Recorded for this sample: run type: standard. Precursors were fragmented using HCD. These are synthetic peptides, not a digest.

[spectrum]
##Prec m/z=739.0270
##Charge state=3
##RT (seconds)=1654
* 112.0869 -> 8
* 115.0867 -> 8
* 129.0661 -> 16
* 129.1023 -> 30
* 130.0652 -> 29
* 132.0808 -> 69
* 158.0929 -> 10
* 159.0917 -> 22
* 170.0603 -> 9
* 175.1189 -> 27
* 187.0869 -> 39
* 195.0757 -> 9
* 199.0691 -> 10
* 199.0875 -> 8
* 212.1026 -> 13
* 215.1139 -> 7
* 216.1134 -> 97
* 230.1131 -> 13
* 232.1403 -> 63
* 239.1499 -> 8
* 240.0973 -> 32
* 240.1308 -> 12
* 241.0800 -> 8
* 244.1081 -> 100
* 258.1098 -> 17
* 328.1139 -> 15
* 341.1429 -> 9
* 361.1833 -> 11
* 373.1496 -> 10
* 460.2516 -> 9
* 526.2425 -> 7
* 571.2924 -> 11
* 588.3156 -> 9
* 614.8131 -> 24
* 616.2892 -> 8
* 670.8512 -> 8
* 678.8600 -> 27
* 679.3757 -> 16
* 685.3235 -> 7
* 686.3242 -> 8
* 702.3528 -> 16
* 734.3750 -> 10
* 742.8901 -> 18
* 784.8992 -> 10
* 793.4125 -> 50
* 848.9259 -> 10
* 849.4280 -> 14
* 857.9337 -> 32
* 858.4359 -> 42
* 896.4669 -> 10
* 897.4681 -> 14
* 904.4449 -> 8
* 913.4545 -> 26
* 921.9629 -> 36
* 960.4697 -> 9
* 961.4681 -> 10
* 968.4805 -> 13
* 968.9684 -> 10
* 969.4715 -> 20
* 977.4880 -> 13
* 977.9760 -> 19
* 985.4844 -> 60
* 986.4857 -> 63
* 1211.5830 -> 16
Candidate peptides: {"GWEQETQKSRPWNQVEGR": "confident"}
Mods: none; Molecular formula: C95H143N31O31; Mass error: +1.1 ppm; Measured neutral mass: 2214.059 Da; Order not fixed by the main ion series: G1-W2, P11-W12
Peak identities:
* 112.0869 = immonium R-NH3
* 158.0929 = y1-NH3
* 159.0917 = immonium W
* 175.1189 = y1
* 212.1026 = int(TQ-H2O)
* 215.1139 = y2-NH3
* 216.1134 = a2
* 230.1131 = int(TQ)
* 232.1403 = y2
* 240.0973 = int(EQ-H2O)
* 244.1081 = b2
* 258.1098 = int(EQ)
* 361.1833 = y3
* 373.1496 = b3
* 460.2516 = y4
* 526.2425 = int(PWNQ)
* 571.2924 = y9^2+
* 588.3156 = y5
* 614.8131 = y10^2+
* 678.8600 = y11^2+
* 685.3235 = y6-NH3
* 702.3528 = y6
* 734.3750 = y12-NH3^2+
* 742.8901 = y12^2+
* 784.8992 = y13-NH3^2+
* 793.4125 = y13^2+
* 848.9259 = y14-H2O^2+
* 849.4280 = y14-NH3^2+
* 857.9337 = y14^2+
* 858.4359 = y14^2+ iso1
* 913.4545 = y15-NH3^2+
* 921.9629 = y15^2+
* 977.4880 = y16-H2O^2+
* 977.9760 = y16-NH3^2+
* 985.4844 = y8
* 986.4857 = y16^2+
* 1211.5830 = y10-NH3